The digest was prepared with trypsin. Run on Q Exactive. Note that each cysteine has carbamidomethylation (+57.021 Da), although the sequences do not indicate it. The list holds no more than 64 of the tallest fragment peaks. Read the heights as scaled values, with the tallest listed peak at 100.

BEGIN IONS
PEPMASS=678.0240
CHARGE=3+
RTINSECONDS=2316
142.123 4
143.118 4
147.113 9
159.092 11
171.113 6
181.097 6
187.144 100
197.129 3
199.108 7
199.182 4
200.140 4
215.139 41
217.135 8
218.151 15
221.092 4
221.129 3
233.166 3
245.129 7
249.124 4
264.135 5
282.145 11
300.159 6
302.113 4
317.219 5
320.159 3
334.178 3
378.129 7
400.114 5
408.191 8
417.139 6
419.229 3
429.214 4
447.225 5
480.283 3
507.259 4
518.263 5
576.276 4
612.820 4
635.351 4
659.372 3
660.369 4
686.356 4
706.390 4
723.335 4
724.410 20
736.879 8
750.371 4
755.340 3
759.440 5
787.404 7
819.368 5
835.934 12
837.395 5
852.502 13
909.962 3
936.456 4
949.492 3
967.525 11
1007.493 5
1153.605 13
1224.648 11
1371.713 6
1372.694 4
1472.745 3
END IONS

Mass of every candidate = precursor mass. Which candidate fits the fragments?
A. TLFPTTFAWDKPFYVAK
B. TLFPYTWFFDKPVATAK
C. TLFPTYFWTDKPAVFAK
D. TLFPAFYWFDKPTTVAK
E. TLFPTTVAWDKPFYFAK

Answer: A

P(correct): 0.99
Peak annotations: 187.14 a2+, 215.14 b2+, 724.41 y6+, 218.15 y2+, 1153.61 y9+, 852.50 y7+, 835.93 y14++, 1224.65 y10+, 159.09 Imm-W, 967.53 y8+, 147.11 y1+, 408.19 int. PFY, 217.14 int. FP-CO, 736.88 y12++, 245.13 int. FP, 787.40 y13++, 199.11 int. PT, 1371.71 y11+, 171.11 int. VA, 181.10 int. PT-H2O, 317.22 y3+, 447.23 int. FPTT, 518.26 int. PTTFA, 686.36 y11++, 612.82 y10++, 507.26 int. PFYV, 200.14 y2-H2O+, 143.12 int. VA-CO, 302.11 int. WD, 249.12 int. TF, 320.16 int. TFA, 197.13 b2-H2O+, 480.28 y4+, 221.13 int. TF-CO, 334.18 int. YVA, 1472.75 y12+